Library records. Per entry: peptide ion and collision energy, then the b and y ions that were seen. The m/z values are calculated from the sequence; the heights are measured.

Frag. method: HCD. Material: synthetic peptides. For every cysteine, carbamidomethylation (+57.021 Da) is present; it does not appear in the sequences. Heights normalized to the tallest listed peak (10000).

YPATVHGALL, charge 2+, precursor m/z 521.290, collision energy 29
(132.102) 1398 = y1+
(245.186) 1866 = y2+
(261.123) 1516 = b2+
(316.223) 42 = y3+
(332.160) 381 = b3+
(335.171) 200 = b6++
(363.682) 1031 = b7++
(373.245) 146 = y4+
(391.232) 36 = y8++
(399.201) 4675 = b8++
(433.208) 157 = b4+
(439.758) 10000 = y9++
(455.743) 2510 = b9++
(510.303) 1102 = y5+
(532.277) 197 = b5+
(609.372) 350 = y6+
(669.336) 464 = b6+
(710.420) 1027 = y7+
(726.357) 221 = b7+
(781.457) 3416 = y8+
(797.394) 2281 = b8+
(878.509) 2401 = y9+
(910.478) 886 = b9+

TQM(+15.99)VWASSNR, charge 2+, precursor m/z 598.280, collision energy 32
(175.119) 2095 = y1+
(230.114) 5513 = b2+
(376.194) 471 = y3+
(377.149) 3264 = b3+
(463.226) 2930 = y4+
(476.217) 1187 = b4+
(534.263) 5996 = y5+
(720.342) 10000 = y6+
(733.334) 589 = b6+
(819.411) 5083 = y7+
(966.446) 5015 = y8+

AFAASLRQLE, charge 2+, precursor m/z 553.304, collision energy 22
(148.060) 2440 = y1+
(219.113) 8774 = b2+
(261.145) 1497 = y2+
(290.150) 6880 = b3+
(361.187) 2654 = b4+
(373.214) 220 = y6++
(389.203) 544 = y3+
(408.732) 325 = y7++
(423.235) 2563 = b8++
(444.251) 3174 = y8++
(448.219) 891 = b5+
(479.777) 2886 = b9++
(517.785) 1243 = y9++
(545.304) 3008 = y4+
(561.303) 391 = b6+
(658.388) 2415 = y5+
(717.404) 1076 = b7+
(745.420) 7144 = y6+
(816.457) 6079 = y7+
(845.463) 2913 = b8+
(887.495) 10000 = y8+
(958.547) 2059 = b9+
(1034.563) 99 = y9+